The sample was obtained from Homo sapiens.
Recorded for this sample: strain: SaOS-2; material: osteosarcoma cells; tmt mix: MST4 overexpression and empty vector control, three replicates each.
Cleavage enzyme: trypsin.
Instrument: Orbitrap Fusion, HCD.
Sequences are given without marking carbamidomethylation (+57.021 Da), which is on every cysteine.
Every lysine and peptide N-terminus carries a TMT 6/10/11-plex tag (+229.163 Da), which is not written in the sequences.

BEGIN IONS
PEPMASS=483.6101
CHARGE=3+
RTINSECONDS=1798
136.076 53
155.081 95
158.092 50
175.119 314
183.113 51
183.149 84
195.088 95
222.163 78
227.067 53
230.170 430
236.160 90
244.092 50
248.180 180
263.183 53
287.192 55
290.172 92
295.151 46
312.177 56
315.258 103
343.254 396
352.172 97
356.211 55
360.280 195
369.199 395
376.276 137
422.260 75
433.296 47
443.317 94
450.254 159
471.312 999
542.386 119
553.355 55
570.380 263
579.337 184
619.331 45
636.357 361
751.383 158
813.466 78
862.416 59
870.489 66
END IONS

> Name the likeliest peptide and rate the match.
LQVQN(deam)GPIGHR (secure, 99%)

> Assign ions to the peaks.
{"155.081": "internal GP", "158.092": "y1-17", "175.119": "y1", "195.088": "internal GH", "230.170": "tag ion", "244.092": "internal QN(deam)", "290.172": "y5(2+)", "295.151": "y2-17", "312.177": "y2", "315.258": "a1", "343.254": "b1", "352.172": "y3-17", "369.199": "y3", "443.317": "a2", "471.312": "b2", "542.386": "a3", "553.355": "b3-17", "570.380": "b3", "579.337": "y5", "619.331": "y6-17", "636.357": "y6", "751.383": "y7", "813.466": "b5", "862.416": "y8-17", "870.489": "b6"}

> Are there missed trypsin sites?
No missed cleavages.

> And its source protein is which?
Synaptojanin-2-binding protein (SYNJ2BP, P57105), residues 100 to 110.

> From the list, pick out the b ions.
b1, b2, b3, b5 and b6.

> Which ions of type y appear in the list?
y1, y2, y3, y5, y6 and y7.